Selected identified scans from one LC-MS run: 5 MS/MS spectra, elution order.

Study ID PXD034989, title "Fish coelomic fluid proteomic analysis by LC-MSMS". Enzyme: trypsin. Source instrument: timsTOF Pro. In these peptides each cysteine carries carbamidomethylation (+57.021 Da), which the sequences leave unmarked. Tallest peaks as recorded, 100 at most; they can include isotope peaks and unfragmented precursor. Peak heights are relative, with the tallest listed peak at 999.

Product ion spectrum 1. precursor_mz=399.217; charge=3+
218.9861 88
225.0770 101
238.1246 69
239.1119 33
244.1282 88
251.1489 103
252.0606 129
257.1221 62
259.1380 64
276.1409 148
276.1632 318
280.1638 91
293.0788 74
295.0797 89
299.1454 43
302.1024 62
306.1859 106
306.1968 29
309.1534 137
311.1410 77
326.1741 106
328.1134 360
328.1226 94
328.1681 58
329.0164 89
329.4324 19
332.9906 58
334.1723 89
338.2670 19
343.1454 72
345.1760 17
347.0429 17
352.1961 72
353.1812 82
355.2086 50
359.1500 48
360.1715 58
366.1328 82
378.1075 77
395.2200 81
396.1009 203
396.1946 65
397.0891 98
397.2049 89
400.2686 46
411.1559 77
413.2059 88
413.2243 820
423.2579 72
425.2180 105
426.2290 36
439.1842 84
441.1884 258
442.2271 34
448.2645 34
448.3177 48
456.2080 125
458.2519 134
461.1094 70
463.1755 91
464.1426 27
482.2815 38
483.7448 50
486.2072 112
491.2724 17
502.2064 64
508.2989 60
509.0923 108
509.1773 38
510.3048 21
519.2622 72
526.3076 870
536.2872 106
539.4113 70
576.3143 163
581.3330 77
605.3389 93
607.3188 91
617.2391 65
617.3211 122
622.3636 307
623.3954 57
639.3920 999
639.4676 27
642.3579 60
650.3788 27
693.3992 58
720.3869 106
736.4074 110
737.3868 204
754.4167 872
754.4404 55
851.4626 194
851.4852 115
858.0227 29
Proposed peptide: TKDPDILHTR (confidence 0.99)
Monoisotopic mass: 1194.6357 Da
Bonds covered: 7 of 9
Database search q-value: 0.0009
Measured neutral mass: 1194.629 Da
Order not fixed by the main ion series: T1-K2, T9-R10
Peaks accounted for:
239.11 int. HT
244.13 int. KD
251.15 int. LH
259.14 y2-NH3
276.16 y2
328.11 int. DPD
345.18 b3
352.20 int. LHT
395.22 y3-H2O
396.19 y3-NH3
413.22 y3
442.23 b4
456.21 int. KDPD
483.74 y8++
508.30 y4-H2O
526.31 y4
576.31 int. PDILH
622.36 y5-NH3
639.39 y5
736.41 y6-H2O
737.39 y6-NH3
754.42 y6
851.46 y7

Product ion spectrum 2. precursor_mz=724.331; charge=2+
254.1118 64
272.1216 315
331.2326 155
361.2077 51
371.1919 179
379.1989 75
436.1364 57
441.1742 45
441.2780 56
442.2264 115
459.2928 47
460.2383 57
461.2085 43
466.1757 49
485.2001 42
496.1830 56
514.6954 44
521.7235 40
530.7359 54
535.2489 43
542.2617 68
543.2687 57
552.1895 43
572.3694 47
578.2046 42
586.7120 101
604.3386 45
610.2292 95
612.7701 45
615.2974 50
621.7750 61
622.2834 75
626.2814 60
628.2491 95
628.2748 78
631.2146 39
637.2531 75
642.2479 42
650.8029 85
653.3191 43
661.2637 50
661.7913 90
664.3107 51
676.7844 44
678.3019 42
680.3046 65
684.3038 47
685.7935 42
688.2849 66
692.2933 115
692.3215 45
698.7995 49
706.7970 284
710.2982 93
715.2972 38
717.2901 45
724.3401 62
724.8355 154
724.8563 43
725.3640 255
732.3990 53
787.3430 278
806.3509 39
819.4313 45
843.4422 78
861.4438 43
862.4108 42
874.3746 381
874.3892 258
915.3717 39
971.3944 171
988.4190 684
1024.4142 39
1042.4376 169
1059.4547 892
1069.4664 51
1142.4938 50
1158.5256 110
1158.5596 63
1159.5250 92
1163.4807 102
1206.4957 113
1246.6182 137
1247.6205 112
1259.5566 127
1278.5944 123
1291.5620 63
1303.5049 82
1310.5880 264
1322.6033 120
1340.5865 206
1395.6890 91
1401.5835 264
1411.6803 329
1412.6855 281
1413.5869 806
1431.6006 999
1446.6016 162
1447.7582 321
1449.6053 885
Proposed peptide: STTVANSMNYMTK (confidence 0.99)
Monoisotopic mass: 1446.6483 Da
Bonds covered: 7 of 12
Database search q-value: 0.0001
Measured neutral mass: 1446.647 Da
Order not fixed by the main ion series: S1-T3, M8-N9, M11-K13
Peaks accounted for:
272.12 b3-H2O
371.19 b4-H2O
379.20 y3
442.23 b5-H2O
460.24 b5
496.18 int. SMNY
542.26 y4
621.78 y11-NH3++
787.34 y6
874.37 y7
971.39 y8-NH3
988.42 y8
1042.44 y9-NH3
1059.45 y9
1069.47 b10
1158.53 y10
1159.53 y10 iso1

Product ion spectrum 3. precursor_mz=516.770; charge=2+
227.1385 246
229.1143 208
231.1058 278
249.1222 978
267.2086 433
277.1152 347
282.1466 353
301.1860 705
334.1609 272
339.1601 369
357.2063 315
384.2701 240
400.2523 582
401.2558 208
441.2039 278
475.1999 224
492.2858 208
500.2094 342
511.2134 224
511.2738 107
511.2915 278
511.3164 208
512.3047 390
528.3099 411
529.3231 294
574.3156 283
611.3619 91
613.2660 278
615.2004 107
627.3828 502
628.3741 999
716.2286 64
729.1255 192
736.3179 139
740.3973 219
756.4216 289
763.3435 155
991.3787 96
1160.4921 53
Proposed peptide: EFIDLNGPK (confidence 0.85)
Monoisotopic mass: 1031.5288 Da
Bonds covered: 3 of 8
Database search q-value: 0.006
Measured neutral mass: 1031.525 Da
Order not fixed by the main ion series: E1-F2, I3-D4, L5-N6, G7-K9
Peaks accounted for:
227.14 y2-NH3
249.12 a2
277.12 b2
301.19 y3
511.29 y5-NH3
528.31 y5
756.42 y7

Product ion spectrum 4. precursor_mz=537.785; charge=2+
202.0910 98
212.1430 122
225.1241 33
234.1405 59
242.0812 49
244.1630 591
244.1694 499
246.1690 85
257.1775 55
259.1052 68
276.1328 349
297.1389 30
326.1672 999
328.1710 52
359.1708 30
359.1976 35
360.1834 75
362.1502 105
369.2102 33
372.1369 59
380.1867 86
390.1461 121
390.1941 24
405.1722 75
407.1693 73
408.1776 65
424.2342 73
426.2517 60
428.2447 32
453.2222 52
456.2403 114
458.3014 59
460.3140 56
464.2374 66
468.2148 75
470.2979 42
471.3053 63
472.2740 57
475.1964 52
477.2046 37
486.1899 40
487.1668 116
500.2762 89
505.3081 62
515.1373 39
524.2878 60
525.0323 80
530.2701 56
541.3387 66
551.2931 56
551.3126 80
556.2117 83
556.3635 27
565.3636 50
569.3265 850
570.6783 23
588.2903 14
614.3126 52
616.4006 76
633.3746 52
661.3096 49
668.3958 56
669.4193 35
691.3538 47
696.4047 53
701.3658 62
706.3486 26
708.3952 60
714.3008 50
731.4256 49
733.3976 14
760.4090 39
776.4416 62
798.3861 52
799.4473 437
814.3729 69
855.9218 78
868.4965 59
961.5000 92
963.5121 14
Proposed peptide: FQMVPLDPK (confidence 0.99)
Monoisotopic mass: 1073.5580 Da
Bonds covered: 6 of 8
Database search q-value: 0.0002
Measured neutral mass: 1073.555 Da
Order not fixed by the main ion series: F1-Q2, P8-K9
Peaks accounted for:
244.16 y2
259.11 b2-NH3
276.13 b2
326.17 int. PLD
359.17 int. QMV
359.20 y3
390.15 b3-NH3
407.17 b3
472.27 y4
551.31 y5-H2O
569.33 y5
668.40 y6
799.45 y7
814.37 b7-NH3

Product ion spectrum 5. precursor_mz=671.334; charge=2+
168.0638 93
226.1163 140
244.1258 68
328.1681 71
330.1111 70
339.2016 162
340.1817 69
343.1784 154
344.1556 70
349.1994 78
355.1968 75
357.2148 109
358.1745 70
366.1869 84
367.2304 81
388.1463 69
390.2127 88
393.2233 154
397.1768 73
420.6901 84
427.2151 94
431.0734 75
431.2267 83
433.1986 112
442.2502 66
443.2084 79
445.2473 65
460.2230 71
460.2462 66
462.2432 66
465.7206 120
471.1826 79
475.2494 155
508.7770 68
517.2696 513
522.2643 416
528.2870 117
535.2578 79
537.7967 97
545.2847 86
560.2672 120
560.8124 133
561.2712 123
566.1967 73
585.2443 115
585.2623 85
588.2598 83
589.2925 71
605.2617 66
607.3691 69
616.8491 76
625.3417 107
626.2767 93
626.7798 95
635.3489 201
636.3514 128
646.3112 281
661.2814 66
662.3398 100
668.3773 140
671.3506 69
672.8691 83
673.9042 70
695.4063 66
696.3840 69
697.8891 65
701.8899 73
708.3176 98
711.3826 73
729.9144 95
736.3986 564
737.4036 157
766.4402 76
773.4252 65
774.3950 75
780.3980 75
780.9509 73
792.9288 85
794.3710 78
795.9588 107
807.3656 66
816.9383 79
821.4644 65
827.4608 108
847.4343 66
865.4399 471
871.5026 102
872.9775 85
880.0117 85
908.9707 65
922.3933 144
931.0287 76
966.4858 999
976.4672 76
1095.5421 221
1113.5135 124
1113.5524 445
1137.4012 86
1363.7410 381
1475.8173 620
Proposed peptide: DLFTETLEAFR (confidence 0.99)
Monoisotopic mass: 1340.6612 Da
Bonds covered: 7 of 10
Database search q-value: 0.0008
Measured neutral mass: 1340.653 Da
Order not fixed by the main ion series: D1-L2, A9-R11
Peaks accounted for:
358.17 b3-H2O
393.22 y3
522.26 y4
588.26 b5-H2O
635.35 y5
636.35 y5 iso1
736.40 y6
737.40 y6 iso1
847.43 y7-H2O
865.44 y7
966.49 y8
1095.54 y9-H2O
1113.55 y9